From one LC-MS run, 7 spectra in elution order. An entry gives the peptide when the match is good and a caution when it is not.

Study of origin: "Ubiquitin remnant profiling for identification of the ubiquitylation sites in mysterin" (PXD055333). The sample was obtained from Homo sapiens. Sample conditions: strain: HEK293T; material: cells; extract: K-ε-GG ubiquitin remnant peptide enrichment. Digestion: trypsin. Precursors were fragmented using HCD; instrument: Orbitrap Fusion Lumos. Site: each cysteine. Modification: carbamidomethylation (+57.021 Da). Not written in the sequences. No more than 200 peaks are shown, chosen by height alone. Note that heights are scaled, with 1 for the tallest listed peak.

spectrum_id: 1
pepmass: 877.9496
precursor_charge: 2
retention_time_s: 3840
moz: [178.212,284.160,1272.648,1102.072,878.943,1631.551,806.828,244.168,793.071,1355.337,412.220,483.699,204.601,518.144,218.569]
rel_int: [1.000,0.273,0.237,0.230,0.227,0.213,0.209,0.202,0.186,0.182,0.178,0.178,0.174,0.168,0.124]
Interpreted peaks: 284.16 -> b3, 1272.65 -> y11, 244.17 -> y2, 412.22 -> b4
Sequence: [Acetyl]-AAVQAAEVK[GG]VDGSEPK
Certainty: 0.90
PTMs: acetylation on the N-terminus and a diglycine remnant of ubiquitin on K9 | Precursor mass error: +0.0 ppm

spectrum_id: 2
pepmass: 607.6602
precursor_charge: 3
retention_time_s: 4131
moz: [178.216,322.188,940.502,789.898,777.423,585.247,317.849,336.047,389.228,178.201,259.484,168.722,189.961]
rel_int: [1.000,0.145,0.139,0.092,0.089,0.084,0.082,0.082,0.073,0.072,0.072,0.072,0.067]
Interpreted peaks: 322.19 -> y2, 940.50 -> y7, 777.42 -> y6
Sequence: K[GG]NPDAKIYQVLDFR
Certainty: 0.35
Alternative assignments: KNPDAK[GG]IYQVLDFR [0.20]

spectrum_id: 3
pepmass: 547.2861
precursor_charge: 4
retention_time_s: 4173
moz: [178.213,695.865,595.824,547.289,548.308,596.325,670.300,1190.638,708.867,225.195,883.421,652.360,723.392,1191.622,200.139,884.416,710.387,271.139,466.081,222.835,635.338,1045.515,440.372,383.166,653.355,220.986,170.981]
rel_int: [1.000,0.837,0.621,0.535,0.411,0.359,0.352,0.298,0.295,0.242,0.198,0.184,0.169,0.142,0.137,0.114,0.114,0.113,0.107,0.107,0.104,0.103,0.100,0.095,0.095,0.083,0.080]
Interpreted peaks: 595.82 -> y10++, 547.29 -> prec++++, 596.33 -> y10++ 13C, 670.30 -> b7, 1190.64 -> y10, 883.42 -> b9, 652.36 -> y6, 723.39 -> y7, 271.14 -> int(GVN), 383.17 -> b4
Sequence: AHSSMVGVNLPQK[GG]AGGFLMK
Certainty: 0.90
PTMs: a diglycine remnant of ubiquitin on K13 | Precursor mass error: +0.8 ppm

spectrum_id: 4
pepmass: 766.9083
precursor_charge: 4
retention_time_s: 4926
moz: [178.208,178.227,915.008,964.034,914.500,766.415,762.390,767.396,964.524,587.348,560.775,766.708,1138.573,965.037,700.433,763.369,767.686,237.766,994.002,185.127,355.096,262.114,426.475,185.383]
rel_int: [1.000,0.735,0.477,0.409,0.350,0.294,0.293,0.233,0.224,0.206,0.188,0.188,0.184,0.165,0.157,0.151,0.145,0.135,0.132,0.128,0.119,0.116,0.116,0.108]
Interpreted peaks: 915.01 -> y16++ 13C, 964.03 -> y17++, 914.50 -> y16++, 762.39 -> b7, 587.35 -> y5, 560.78 -> b10-H2O++, 1138.57 -> b10, 700.43 -> y6
Sequence: KTCTTVAFTQVNSEDK[GG]GALAKLVEAIR
Certainty: 0.30
Alternative assignments: KTCTTVAFTQVNSEDKGALAK[GG]LVEAIR [0.30]

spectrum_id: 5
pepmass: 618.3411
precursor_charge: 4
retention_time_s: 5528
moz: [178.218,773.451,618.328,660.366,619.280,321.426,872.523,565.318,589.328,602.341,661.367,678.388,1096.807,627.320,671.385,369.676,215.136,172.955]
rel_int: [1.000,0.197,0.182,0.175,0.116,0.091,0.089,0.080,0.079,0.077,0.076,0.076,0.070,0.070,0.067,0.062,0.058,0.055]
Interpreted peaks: 773.45 -> y6, 660.37 -> y5, 872.52 -> y7, 589.33 -> y4, 661.37 -> y5 13C, 627.32 -> b11-NH3++, 215.14 -> a2
Sequence: ELAKVEEEIQTLSQVLAAK[GG]EK
Certainty: 0.60

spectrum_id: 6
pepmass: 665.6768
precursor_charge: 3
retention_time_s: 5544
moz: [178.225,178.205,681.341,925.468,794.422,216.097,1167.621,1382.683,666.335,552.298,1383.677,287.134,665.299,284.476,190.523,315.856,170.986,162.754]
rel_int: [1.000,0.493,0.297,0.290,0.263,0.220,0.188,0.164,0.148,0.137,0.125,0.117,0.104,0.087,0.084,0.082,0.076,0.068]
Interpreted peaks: 681.34 -> y5, 925.47 -> y7, 794.42 -> y6, 216.10 -> b2, 1167.62 -> y8, 1382.68 -> y10, 552.30 -> y4, 1383.68 -> y10 13C, 287.13 -> b3
Sequence: TNALNVSQK[GG]MIEMFVR
Certainty: 0.99
PTMs: a diglycine remnant of ubiquitin on K9 | Precursor mass error: +0.4 ppm

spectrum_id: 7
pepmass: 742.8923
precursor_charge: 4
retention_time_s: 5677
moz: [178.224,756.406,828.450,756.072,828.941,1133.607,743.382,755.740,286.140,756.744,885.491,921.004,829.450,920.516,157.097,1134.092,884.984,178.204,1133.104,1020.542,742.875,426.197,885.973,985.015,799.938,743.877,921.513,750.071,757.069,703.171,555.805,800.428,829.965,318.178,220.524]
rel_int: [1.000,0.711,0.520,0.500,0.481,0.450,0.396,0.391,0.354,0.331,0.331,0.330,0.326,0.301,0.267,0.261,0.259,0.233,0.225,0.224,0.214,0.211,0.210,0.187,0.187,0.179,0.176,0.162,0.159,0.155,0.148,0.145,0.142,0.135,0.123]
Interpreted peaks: 756.41 -> y21+++ 13C2, 828.45 -> y15++, 756.07 -> y21+++ 13C, 1133.61 -> y21++ 13C, 755.74 -> y21+++, 286.14 -> b3, 756.74 -> y21+++ 13C3, 885.49 -> y16++ 13C, 920.52 -> y17++, 157.10 -> b2, 884.98 -> y16++, 1133.10 -> y21++, 426.20 -> int(PEAQ), 799.94 -> y14++, 555.81 -> y10++, 318.18 -> y3
Sequence: GVEITGFPEAQALGLEVFHAGTALK[GG]NGK
Certainty: 0.80
Alternative assignments: GVEITGFPEAQALGLEVFHAGTALKNGK[GG] [0.10]